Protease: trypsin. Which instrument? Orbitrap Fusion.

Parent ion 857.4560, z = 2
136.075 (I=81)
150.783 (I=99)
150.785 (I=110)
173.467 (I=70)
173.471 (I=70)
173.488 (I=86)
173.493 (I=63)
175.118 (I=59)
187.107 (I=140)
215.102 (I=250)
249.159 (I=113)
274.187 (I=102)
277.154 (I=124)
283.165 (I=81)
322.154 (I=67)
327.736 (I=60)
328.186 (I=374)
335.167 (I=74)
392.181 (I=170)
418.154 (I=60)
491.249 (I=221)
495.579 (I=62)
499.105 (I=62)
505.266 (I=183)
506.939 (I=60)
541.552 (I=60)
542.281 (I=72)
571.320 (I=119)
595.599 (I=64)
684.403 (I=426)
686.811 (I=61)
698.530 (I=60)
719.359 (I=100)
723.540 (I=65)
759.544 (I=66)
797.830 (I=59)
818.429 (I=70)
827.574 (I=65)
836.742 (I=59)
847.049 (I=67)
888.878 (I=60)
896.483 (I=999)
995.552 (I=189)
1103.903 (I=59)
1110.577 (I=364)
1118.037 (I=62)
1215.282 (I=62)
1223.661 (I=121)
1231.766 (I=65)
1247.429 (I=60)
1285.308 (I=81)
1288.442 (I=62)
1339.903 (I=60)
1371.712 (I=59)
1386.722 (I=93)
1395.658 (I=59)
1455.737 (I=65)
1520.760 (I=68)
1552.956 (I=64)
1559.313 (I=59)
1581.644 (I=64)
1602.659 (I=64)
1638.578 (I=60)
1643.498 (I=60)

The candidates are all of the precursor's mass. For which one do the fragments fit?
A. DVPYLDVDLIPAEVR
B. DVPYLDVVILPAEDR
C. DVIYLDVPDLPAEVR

Final answer: C, DVIYLDVPDLPAEVR.

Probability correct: 99%
Ions assigned: immonium Y (136.075), y1 (175.118), a2 (187.107), b2 (215.102), int IY-CO (249.159), y2 (274.187), int IY (277.154), b3 (328.186), int YLD (392.181), b4 (491.249), int IYLD (505.266), y5 (571.320), y6 (684.403), b6 (719.359), b7 (818.429), y8 (896.483), y9 (995.552), y10 (1110.577), y11 (1223.661), y12 (1386.722)